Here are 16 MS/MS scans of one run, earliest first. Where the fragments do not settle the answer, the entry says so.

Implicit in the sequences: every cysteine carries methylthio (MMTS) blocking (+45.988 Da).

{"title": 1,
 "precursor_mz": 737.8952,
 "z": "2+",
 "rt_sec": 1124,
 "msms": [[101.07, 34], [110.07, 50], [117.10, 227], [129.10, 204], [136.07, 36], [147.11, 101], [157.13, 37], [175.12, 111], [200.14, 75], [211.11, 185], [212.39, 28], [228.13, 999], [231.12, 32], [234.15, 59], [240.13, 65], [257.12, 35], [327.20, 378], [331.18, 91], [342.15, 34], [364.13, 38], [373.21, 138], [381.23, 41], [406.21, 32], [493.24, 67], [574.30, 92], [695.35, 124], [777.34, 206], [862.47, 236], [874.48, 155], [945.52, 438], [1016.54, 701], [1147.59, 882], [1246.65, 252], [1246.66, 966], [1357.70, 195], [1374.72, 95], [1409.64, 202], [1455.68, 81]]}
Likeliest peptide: VQVMAANLREQSK via the M+1 peak - 0.99
Mods: none; Share of listed intensity explained: 73%
Assigned peaks:
ion	m/z
imm(Q)	101.07
y1-H2O+	129.10
y1+	147.11
a2+	200.14
b2-NH3+	211.11
b2+	228.13
int VM	231.12
y2+	234.15
int AAN	257.12
b3+	327.20
y10++	574.30
y7+	874.48
y8+	945.52
y9+	1016.54
y10+	1147.59
y11+	1246.66
y12-NH3+	1357.70
y12+	1374.72

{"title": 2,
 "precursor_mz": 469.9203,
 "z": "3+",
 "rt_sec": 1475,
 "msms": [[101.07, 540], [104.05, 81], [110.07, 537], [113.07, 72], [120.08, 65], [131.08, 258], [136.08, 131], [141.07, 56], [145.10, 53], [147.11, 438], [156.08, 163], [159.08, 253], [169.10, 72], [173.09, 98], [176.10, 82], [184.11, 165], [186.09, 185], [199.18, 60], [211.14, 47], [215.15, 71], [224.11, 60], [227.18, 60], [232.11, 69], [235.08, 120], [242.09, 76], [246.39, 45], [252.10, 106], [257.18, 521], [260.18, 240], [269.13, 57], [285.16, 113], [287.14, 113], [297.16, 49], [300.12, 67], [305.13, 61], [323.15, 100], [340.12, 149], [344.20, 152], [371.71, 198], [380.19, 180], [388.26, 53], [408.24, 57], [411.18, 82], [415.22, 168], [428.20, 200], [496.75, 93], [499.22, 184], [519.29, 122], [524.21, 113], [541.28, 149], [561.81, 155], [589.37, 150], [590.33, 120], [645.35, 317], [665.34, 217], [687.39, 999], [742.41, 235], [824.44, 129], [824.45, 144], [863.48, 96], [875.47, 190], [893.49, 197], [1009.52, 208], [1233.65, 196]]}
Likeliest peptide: IHEWVPPQATTK via the M+1 peak - 0.30
Assigned peaks:
ion	m/z
imm(Q)	101.07
imm(H)	110.07
y1+	147.11
int PQA	297.16
y7++	371.71
b3+	380.19
y6+	645.35
b5+	665.34
y7+	742.41
y8-NH3+	824.45

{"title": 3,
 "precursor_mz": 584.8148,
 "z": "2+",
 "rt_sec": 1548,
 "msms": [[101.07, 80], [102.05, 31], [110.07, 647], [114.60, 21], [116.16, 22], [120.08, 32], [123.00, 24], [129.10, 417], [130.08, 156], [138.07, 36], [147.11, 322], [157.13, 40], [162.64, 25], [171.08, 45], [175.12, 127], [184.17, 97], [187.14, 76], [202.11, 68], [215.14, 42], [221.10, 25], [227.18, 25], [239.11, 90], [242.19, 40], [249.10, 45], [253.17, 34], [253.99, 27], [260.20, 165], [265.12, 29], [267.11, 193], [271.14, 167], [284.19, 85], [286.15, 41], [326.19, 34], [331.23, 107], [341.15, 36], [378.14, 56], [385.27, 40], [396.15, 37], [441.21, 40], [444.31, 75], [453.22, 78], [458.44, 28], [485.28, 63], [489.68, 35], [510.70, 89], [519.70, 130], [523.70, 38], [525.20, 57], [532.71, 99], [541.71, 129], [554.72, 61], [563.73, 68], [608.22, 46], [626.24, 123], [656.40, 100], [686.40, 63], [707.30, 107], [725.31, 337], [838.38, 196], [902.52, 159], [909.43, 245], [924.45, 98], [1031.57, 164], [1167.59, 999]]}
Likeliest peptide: HEEETVLALK - 0.99
Mods: none; Share of listed intensity explained: 50%; Peptide ends: one end was not made by the enzyme
Assigned peaks:
ion	m/z
imm(H)	110.07
y1-H2O+	129.10
y1+	147.11
a2+	239.11
y2-H2O+	242.19
b2-H2O+	249.10
y2+	260.20
b2+	267.11
y3+	331.23
b3-H2O+	378.14
b3+	396.15
y4+	444.31
b4+	525.20
b5-H2O+	608.22
b5+	626.24
b6-H2O+	707.30
b6+	725.31
b7+	838.38
y8+	902.52
b8+	909.43
y9+	1031.57

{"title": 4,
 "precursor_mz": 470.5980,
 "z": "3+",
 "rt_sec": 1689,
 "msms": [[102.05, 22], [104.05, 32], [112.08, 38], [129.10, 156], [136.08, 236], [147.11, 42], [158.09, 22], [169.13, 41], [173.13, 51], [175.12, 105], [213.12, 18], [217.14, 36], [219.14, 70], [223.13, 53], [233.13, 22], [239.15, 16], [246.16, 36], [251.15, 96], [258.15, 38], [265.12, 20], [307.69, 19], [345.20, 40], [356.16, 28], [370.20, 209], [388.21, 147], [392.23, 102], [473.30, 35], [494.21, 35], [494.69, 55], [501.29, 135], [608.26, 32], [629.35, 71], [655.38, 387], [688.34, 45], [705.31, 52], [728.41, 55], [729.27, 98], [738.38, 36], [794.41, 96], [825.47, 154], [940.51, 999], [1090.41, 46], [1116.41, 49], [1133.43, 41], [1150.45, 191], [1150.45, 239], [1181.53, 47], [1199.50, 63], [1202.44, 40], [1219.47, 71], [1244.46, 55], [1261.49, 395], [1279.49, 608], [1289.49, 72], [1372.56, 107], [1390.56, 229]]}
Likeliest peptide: HLHIIYEINQK via the M+2 peak - 0.99
Mods: none; Share of listed intensity explained: 19%
Assigned peaks:
ion	m/z
y1-H2O+	129.10
imm(Y)	136.08
y1+	147.11
b2+	251.15
y2-NH3+	258.15
b5++	307.69
b3-H2O+	370.20
b3+	388.21
a4+	473.30
b4+	501.29
y6+	794.41

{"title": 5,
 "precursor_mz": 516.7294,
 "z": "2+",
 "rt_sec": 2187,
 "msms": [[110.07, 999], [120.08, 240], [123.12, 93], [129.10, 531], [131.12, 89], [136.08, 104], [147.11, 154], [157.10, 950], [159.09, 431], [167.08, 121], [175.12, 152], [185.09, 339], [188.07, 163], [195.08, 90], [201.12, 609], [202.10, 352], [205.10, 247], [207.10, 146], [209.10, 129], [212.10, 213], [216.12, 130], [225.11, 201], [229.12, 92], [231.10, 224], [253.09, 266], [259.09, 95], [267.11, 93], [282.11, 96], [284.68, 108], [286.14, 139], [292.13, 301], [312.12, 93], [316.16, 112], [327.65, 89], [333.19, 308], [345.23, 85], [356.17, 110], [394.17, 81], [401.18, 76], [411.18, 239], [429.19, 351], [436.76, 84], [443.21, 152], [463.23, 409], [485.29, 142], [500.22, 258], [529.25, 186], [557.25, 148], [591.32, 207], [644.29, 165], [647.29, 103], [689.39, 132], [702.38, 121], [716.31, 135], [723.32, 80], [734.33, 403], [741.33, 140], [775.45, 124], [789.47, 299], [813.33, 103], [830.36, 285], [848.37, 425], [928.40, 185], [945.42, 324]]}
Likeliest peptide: SPNSFAHSW - 0.99
Mods: none; Share of listed intensity explained: 45%; Peptide ends: one end was not made by the enzyme
Assigned peaks:
ion	m/z
imm(H)	110.07
imm(F)	120.08
imm(W)	159.09
b2-H2O+	167.08
b2+	185.09
y1+	205.10
int AH	209.10
int PN	212.10
b3-NH3+	282.11
y2+	292.13
int FAH	356.17
y3-H2O+	411.18
y3+	429.19
int SFAH	443.21
y4+	500.22
y5+	647.29
y6-H2O+	716.31
b7-H2O+	723.32
y6+	734.33
b7+	741.33
y7-H2O+	830.36
y7+	848.37
y8-NH3+	928.40
y8+	945.42

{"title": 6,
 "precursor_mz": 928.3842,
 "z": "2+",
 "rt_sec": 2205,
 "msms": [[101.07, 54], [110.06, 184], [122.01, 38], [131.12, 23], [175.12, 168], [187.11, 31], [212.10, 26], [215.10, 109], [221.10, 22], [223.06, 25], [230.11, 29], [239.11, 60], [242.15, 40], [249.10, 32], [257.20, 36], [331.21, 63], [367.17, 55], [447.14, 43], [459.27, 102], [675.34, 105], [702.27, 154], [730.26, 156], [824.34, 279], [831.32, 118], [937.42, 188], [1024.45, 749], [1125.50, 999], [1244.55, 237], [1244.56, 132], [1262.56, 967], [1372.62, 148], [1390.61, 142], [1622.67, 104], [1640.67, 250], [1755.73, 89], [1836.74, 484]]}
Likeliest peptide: VDCTQHTSLCSEQGVR via the M+1 peak - 0.99
Mods: only the fixed ones; Share of listed intensity explained: 83%
Assigned peaks:
ion	m/z
imm(Q)	101.07
y1+	175.12
a2+	187.11
int TQ-H2O	212.10
b2+	215.10
int HT-H2O	221.10
int TQ	230.11
int HT	239.11
y3+	331.21
int TQH	367.17
b4-H2O+	447.14
y4+	459.27
y6+	675.34
a6+	702.27
b6+	730.26
y7+	824.34
b7+	831.32
y8+	937.42
y9+	1024.45
y10+	1125.50
y11-H2O+	1244.55
y11+	1262.56
y12-H2O+	1372.62
y12+	1390.61
y14-H2O+	1622.67
y14+	1640.67

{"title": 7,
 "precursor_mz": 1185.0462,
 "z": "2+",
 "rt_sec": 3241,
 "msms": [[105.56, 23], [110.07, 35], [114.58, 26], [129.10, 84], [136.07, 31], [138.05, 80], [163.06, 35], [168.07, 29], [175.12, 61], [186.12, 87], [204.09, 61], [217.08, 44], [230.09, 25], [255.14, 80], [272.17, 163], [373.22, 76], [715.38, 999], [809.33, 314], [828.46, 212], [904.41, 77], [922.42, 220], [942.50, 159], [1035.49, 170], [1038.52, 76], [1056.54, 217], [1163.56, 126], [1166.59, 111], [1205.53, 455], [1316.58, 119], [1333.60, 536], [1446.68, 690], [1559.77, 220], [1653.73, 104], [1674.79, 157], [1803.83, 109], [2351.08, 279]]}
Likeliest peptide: GKSEYEDILQCNNLPSSATPR via the M+1 peak - 0.99
Mods: only the fixed ones; Share of listed intensity explained: 87%
Assigned peaks:
ion	m/z
imm(Y)	136.07
y1+	175.12
b2+	186.12
int SE	217.08
b3-H2O+	255.14
y2+	272.17
y3+	373.22
y7+	715.38
b7+	809.33
y8+	828.46
b8-H2O+	904.41
b8+	922.42
y9+	942.50
b9+	1035.49
y10-H2O+	1038.52
y10+	1056.54
b10+	1163.56
y11+	1205.53
y12-NH3+	1316.58
y12+	1333.60
y13+	1446.68
y14+	1559.77
b14+	1653.73
y15+	1674.79
y16+	1803.83

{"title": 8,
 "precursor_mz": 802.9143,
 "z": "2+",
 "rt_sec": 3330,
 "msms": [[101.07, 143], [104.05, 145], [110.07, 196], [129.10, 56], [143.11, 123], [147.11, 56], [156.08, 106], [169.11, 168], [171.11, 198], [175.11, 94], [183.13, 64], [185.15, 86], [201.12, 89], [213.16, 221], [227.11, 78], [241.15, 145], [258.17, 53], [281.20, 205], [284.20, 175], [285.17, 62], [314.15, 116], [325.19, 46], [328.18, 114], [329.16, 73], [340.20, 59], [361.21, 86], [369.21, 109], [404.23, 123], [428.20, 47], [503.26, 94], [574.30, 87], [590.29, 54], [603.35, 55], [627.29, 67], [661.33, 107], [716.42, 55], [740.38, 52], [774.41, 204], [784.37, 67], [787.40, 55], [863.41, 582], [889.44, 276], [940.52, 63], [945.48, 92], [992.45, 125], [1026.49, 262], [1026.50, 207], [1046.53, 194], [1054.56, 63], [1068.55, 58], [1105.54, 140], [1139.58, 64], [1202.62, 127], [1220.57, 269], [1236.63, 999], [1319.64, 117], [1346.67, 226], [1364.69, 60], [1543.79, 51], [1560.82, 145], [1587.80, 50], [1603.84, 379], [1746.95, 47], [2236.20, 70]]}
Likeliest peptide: ISMAGVTSANVAYLAH - 0.90
Mods: none; Share of listed intensity explained: 16%; Peptide ends: one end was not made by the enzyme
Assigned peaks:
ion	m/z
imm(M)	104.05
imm(H)	110.07
y1+	156.08
b2+	201.12
y2+	227.11
b3-H2O+	314.15
y3+	340.20
y4+	503.26
y5+	574.30
y7+	787.40
y9+	945.48
y10+	1046.53
y12+	1202.62

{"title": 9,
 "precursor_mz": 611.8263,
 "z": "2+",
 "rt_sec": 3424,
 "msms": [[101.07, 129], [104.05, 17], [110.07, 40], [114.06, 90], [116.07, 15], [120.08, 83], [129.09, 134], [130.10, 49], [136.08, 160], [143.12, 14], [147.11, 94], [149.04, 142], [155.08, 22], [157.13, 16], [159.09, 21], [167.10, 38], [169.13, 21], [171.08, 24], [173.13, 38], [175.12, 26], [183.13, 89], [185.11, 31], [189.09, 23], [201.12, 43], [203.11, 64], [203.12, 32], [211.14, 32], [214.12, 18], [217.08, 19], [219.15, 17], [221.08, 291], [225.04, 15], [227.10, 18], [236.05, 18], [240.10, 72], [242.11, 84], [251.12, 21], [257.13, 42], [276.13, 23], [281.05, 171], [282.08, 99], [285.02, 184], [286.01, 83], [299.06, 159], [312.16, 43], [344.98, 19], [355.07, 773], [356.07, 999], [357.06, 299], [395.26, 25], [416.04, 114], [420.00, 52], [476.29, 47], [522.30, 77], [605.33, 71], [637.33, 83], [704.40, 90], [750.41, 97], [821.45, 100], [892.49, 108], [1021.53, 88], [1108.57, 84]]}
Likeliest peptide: LSEAALDFSLR via the M+1 peak - 0.90
Mods: none; Share of listed intensity explained: 15%
Assigned peaks:
ion	m/z
imm(F)	120.08
a2+	173.13
y1+	175.12
b2+	201.12
b3-H2O+	312.16
y4+	522.30
y5+	637.33
y6+	750.41
y7+	821.45
y8+	892.49
y9+	1021.53
y10+	1108.57

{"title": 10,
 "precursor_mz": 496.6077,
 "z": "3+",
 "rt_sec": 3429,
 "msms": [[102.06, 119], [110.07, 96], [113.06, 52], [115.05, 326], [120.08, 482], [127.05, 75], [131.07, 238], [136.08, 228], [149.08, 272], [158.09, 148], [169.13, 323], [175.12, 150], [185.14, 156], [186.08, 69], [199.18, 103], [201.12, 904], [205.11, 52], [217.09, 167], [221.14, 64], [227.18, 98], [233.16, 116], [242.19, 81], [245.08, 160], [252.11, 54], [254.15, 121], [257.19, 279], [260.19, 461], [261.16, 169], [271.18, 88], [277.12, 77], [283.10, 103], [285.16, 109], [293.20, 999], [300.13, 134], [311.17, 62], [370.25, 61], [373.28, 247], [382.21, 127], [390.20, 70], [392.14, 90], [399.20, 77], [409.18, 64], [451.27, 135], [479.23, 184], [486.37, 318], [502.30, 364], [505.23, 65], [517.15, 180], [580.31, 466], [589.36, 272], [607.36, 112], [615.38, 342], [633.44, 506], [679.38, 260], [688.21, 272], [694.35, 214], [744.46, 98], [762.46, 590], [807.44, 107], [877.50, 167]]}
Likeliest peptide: IDNHTLLVEYLR via the M+2 peak - 0.85
Mods: none; Share of listed intensity explained: 23%
Assigned peaks:
ion	m/z
imm(E)	102.06
imm(H)	110.07
imm(Y)	136.08
y1-NH3+	158.09
y1+	175.12
a2+	201.12
y2-NH3+	271.18
y3+	451.27
y4+	580.31
y5+	679.38
b6+	694.35
b7+	807.44

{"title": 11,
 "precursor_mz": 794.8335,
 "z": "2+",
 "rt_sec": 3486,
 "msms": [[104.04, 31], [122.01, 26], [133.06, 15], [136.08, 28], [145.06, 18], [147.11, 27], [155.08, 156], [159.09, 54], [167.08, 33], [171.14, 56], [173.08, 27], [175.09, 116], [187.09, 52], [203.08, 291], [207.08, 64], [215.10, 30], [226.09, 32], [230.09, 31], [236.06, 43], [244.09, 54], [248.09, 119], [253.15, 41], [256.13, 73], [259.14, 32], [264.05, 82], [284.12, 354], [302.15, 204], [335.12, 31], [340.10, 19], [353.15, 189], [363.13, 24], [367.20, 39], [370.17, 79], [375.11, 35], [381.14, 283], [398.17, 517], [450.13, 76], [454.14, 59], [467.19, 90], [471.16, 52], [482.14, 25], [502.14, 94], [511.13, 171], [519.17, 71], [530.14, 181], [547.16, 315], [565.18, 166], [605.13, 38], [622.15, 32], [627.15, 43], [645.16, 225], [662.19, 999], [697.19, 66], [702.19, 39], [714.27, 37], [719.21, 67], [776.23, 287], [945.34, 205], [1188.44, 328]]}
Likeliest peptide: MAVVGWGDECQGYK - 0.70
Assigned peaks:
ion	m/z
imm(Y)	136.08
y1+	147.11
imm(W)	159.09
a2+	175.09
b2+	203.08
b3+	302.15
y3+	367.20
y8+	945.34
y10+	1188.44

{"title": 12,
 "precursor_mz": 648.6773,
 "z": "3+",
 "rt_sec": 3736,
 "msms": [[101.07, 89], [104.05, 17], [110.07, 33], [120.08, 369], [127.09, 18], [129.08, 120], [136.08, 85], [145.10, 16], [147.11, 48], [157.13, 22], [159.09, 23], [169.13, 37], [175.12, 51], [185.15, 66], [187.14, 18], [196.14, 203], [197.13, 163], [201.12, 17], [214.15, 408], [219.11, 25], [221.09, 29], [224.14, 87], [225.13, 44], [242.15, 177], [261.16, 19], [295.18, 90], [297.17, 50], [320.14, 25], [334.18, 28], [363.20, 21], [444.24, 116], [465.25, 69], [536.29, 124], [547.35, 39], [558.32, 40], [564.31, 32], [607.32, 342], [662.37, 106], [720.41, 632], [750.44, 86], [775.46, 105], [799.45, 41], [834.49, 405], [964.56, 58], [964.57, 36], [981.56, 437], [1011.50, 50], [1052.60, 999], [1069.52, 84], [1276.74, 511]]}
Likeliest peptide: LVDHVFDDQVIDSLTVK via the M+1 peak - 0.85
Mods: none; Share of listed intensity explained: 15%
Assigned peaks:
ion	m/z
imm(Q)	101.07
imm(H)	110.07
imm(F)	120.08
y1+	147.11
b4+	465.25
y5+	547.35
b5+	564.31
y6+	662.37
y7+	775.46
b9+	1069.52

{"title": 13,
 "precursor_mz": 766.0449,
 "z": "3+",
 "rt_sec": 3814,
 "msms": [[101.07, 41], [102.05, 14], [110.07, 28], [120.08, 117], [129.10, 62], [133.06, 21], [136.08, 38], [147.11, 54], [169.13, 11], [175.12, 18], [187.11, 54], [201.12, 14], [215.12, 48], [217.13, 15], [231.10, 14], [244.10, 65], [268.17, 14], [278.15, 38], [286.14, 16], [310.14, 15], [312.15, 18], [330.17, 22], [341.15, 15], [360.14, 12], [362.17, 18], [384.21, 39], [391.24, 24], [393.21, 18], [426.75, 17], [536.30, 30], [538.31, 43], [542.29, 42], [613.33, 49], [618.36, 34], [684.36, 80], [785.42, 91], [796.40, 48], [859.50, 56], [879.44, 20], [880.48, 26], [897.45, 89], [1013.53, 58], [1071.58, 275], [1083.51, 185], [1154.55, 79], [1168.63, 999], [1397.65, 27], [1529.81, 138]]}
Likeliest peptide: KN(+0.98)GQLAATIDQAGETEEFLMK via the M+1 peak - 0.85
Mods: deamidation on N2; Share of listed intensity explained: 37%
Assigned peaks:
ion	m/z
imm(Q)	101.07
imm(F)	120.08
y1-H2O+	129.10
y1+	147.11
y2+	278.15
int TID-H2O	312.15
int TID	330.17
int ETE	360.14
b8-H2O++	384.21
y3+	391.24
b8++	393.21
y4+	538.31
b5+	542.29
b6+	613.33
b7+	684.36
b8+	785.42
y6+	796.40
y7-H2O+	879.44
b9-H2O+	880.48
b10+	1013.53
y9+	1083.51
y10+	1154.55
y12+	1397.65

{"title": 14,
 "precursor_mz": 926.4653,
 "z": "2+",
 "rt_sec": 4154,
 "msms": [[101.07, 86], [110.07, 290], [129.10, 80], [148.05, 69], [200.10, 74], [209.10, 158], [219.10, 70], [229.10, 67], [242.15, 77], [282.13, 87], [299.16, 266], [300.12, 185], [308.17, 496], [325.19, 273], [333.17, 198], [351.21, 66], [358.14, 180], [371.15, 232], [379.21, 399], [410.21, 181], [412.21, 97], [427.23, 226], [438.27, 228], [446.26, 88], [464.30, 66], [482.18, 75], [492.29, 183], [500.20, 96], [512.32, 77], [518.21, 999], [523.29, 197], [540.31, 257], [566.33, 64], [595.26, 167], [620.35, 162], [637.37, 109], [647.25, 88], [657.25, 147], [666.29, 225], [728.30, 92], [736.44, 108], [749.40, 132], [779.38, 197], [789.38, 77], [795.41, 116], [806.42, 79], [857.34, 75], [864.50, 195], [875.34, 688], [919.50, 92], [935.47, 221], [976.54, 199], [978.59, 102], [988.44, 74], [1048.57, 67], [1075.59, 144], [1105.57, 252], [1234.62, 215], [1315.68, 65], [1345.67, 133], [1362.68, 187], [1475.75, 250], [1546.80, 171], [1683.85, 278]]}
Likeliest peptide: QAVQIPVQIPMEPSDAE - 0.99
Mods: none; Share of listed intensity explained: 42%; Peptide ends: one end was not made by the enzyme
Assigned peaks:
ion	m/z
a1+	101.07
b2+	200.10
y2+	219.10
int PSD	300.12
int PVQ	325.19
int PME	358.14
int PSDA	371.15
b4+	427.23
int VQIP	438.27
y5-H2O+	500.20
a5+	512.32
y5+	518.21
b5-NH3+	523.29
b5+	540.31
b6-NH3+	620.35
b6+	637.37
y6+	647.25
int PMEPSD	657.25
b7+	736.44
y8-H2O+	857.34
b8+	864.50
y8+	875.34

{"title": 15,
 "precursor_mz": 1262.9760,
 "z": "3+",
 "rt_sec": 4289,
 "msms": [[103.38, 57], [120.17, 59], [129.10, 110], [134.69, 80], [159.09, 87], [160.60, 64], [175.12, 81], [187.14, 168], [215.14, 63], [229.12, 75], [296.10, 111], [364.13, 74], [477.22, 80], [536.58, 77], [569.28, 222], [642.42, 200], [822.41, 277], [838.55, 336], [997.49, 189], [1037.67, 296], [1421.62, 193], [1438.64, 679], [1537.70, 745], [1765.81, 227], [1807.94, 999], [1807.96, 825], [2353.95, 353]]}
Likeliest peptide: TICLGAEAKDEFNVVEIVPDEGEGADAKPVPLATLK via the M+2 peak - 0.90
Mods: only the fixed ones; Share of listed intensity explained: 63%
Assigned peaks:
ion	m/z
y1-H2O+	129.10
a2+	187.14
b2+	215.14
int VE	229.12
b3+	364.13
b4+	477.22
y6+	642.42
y8+	838.55
y10+	1037.67
b13-NH3+	1421.62
b13+	1438.64
b14+	1537.70
b16+	1765.81
y18+	1807.94

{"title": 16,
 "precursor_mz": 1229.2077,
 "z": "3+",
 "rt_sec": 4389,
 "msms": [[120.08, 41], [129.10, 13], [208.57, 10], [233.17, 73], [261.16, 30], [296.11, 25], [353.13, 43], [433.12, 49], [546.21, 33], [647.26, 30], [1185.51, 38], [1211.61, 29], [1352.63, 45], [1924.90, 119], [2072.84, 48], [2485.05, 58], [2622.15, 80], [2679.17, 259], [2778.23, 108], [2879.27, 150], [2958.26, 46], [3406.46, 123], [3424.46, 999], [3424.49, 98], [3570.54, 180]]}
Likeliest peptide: IFPGCELTVGHDTNDDGRFPDSETAGAIQELGCK via the M+1 peak - 0.90
Mods: only the fixed ones; Share of listed intensity explained: 84%
Assigned peaks:
ion	m/z
imm(F)	120.08
y1-H2O+	129.10
a2+	233.17
b2+	261.16
y2+	296.11
y3+	353.13
int PGCE	433.12
int PGCEL	546.21
y22++	1185.51
y13+	1352.63
y18+	1924.90
y23+	2485.05
y24+	2622.15
y25+	2679.17
b26+	2778.23
y27+	2879.27
y32-H2O+	3406.46
y32+	3424.46

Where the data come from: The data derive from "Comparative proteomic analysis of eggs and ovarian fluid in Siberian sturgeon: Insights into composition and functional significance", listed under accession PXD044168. The origin of the sample is Acipenser baerii. The protease here was trypsin. Analysis was carried out on Orbitrap Exploris 480.